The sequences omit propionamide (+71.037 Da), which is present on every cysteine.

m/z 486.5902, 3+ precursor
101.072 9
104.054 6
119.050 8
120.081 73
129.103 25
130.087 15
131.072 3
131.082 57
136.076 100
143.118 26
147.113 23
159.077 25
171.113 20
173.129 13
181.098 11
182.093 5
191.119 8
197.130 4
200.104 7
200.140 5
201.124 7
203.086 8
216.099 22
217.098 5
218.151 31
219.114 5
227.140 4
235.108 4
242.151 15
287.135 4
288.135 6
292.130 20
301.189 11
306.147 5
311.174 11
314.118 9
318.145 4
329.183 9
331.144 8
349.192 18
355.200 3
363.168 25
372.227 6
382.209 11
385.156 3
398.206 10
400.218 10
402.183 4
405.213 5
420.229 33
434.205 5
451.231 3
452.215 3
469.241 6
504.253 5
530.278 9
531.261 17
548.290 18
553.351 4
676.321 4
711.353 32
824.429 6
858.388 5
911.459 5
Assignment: SAGLAFSLYQAMAK
Conf.: very strong
Modified residues: none
Chemical formula: C66H104N16O19S
Calculated monoisotopic mass: 1456.7384 Da
Cleavages seen: 11 of 13
Protein match: Serpin H1 (SERPINH1, P50454)
Measured neutral mass: 1456.749 Da
Peak labels: 147.11 is y1; 218.15 is y2; 349.19 is y3; 420.23 is y4; 548.29 is y5; 711.35 is y6; 824.43 is y7; 159.08 is b2; 216.10 is b3; 329.18 is b4; 400.22 is b5; 129.10 is y1-H2O; 130.09 is y1-NH3; 200.14 is y2-H2O; 201.12 is y2-NH3; 531.26 is y5-NH3; 311.17 is b4-H2O; 382.21 is b5-H2O; 131.08 is a2; 301.19 is a4; 372.23 is a5; 143.12 is int. GL-CO; 171.11 is int. GL; 191.12 is int. AF-CO; 200.10 is int. QA; 203.09 is int. AM; 217.10 is int. FS-H2O; 219.11 is int. AF; 235.11 is int. FS; 242.15 is int. AGL; 288.14 is int. AFS-H2O; 292.13 is int. YQ; 306.15 is int. AFS; 331.14 is int. QAM; 363.17 is int. YQA; 402.18 is int. QAMA; 405.21 is int. LYQ; 101.07 is imm. Q; 104.05 is imm. M; 120.08 is imm. F; 136.08 is imm. Y

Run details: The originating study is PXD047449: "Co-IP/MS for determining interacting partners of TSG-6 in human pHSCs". The sample is from Homo sapiens. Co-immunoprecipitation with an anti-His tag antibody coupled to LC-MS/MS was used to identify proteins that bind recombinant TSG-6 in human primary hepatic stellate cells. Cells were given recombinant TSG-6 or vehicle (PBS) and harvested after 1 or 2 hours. The sample: material: primary hepatic stellate cells; treatment: vehicle (PBS); time: 1 h; extract: anti-His tag co-immunoprecipitation. Peptides were produced with trypsin as the protease. These are HCD spectra acquired on Orbitrap Fusion.